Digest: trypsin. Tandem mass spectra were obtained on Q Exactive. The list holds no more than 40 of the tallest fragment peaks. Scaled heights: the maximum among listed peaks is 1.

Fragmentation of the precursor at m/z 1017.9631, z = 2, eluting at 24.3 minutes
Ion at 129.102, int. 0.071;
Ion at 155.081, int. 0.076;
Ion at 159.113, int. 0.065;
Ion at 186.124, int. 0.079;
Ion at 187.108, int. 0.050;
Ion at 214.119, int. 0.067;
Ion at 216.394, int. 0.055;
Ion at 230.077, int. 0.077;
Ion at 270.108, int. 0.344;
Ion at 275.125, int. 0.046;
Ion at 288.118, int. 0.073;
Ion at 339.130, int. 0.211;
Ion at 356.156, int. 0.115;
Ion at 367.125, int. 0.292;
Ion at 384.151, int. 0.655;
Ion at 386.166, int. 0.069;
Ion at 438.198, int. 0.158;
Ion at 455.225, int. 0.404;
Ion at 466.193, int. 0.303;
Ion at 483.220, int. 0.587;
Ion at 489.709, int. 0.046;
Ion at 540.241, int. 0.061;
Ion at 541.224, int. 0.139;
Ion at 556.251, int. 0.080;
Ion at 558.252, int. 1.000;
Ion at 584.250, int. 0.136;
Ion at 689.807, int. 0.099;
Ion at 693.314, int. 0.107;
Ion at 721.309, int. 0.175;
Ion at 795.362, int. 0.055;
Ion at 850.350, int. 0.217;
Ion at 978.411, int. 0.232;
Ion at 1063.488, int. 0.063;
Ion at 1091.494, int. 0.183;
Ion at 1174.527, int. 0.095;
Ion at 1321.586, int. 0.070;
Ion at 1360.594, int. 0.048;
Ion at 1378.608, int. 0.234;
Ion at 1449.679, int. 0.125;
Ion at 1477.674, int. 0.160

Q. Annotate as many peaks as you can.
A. y6 (558.252) | b2 (187.108) | b5 (584.250) | b6 (721.309) | b7 (850.350) | b8 (978.411) | b9 (1091.494) | b11 (1321.586) | b12 (1378.608) | b12^2 (689.807) | b13 (1477.674) | y4-H2O (386.166) | y6-H2O (540.241) | y6-NH3 (541.224) | b10-H2O (1174.527) | b12-H2O (1360.594) | a2 (159.113) | a5 (556.251) | a6 (693.314) | a13 (1449.679) | int PG (155.081) | int NV-CO (186.124) | int NV (214.119) | int DN (230.077) | int PGD (270.108) | int HH (275.125) | int TEG (288.118) | int PGDN (384.151) | int PGDNV (483.220)

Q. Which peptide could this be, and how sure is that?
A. SVEMHHEQLTEGVPGDNVG, 0.99

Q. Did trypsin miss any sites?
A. No missed sites.

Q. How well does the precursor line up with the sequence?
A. Calculated m/z: 1017.9629; error: +0.2 ppm.